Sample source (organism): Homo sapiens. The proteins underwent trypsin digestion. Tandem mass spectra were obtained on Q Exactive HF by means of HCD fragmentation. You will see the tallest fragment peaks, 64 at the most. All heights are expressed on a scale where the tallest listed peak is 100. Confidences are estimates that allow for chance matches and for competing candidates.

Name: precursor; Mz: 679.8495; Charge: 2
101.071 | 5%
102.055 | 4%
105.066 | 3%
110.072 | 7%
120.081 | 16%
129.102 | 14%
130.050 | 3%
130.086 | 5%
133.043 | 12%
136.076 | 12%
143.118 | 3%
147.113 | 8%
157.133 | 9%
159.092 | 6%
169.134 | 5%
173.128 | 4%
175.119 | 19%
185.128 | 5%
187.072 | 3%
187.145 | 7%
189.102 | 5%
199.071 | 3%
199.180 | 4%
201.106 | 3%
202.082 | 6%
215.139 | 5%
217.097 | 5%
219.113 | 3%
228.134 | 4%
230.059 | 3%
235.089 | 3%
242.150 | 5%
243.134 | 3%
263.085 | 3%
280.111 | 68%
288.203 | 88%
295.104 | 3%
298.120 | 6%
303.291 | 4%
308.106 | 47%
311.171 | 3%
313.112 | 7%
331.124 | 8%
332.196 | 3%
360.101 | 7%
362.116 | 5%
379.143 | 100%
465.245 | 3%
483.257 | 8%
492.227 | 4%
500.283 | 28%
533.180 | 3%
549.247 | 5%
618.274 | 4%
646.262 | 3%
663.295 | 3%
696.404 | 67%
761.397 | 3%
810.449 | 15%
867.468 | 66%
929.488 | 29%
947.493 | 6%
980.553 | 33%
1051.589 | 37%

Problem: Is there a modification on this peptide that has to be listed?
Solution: Reportable modification: yes; carbamidomethylation on C1.

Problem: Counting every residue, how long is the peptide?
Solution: The peptide is 12 residues long.

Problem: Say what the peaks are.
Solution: 175.119 [y1+], 288.203 [y2+], 500.283 [y4+], 696.404 [y6+], 810.449 [y7+], 867.468 [y8+], 980.553 [y9+], 1051.589 [y10+], 308.106 [b2+], 379.143 [b3+], 492.227 [b4+], 549.247 [b5+], 663.295 [b6+], 483.257 [y4-NH3+], 646.262 [b6-NH3+], 133.043 [a1+], 280.111 [a2+], 157.133 [int AL-CO], 185.128 [int AL], 219.113 [int FA], 242.150 [int ALG], 311.171 [int NPV], 332.196 [int FAL], 120.081 [F immonium]

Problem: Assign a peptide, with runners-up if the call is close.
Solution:
1. C(cam)FALGNPVPDIR, confident, 99%

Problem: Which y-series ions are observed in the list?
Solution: y1, y2, y4, y6, y7, y8, y9 and y10.

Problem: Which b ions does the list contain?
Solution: b2, b3, b4, b5 and b6.